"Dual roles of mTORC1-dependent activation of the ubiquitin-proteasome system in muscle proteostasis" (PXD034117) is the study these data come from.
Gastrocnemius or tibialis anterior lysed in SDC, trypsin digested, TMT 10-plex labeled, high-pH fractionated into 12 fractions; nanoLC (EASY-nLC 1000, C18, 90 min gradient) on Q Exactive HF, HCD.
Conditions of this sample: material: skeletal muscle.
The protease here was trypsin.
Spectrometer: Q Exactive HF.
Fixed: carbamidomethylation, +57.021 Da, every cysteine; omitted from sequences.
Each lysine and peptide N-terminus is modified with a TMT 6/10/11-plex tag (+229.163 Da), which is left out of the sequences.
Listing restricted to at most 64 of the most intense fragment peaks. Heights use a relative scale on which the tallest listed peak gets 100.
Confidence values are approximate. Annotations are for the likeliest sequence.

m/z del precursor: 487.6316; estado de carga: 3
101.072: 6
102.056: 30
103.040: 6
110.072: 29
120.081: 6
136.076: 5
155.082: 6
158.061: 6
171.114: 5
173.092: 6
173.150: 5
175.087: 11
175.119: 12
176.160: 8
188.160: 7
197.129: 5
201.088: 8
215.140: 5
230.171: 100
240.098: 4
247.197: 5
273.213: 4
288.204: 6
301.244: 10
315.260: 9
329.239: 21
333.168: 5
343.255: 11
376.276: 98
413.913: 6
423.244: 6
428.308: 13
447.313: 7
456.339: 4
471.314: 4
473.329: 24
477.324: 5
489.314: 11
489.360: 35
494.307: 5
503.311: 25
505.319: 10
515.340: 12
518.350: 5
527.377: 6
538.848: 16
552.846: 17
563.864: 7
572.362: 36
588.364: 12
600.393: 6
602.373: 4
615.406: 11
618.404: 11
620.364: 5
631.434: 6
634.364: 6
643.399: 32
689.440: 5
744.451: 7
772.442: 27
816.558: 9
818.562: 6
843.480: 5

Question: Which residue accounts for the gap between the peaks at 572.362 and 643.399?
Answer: A difference of 71.037 is observed; it matches alanine (A), residue mass 71.037.

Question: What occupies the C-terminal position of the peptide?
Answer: Lysine (K)

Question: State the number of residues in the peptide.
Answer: Its length is 10 residues.

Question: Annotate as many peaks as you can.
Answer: y1+ 376.276, y2+ 489.360, y3+ 618.404, y4+ 689.440, b1+ 329.239, b2+ 428.308, b3+ 515.340, b4+ 572.362, b5+ 643.399, b6+ 772.442, b7+ 843.480, y3-H2O+ 600.393, a1+ 301.244, a5+ 615.406, a6+ 744.451, imm(E) 102.056, whole tag 230.171

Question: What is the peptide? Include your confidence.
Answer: VVSGAEAELK
Certainty: 99%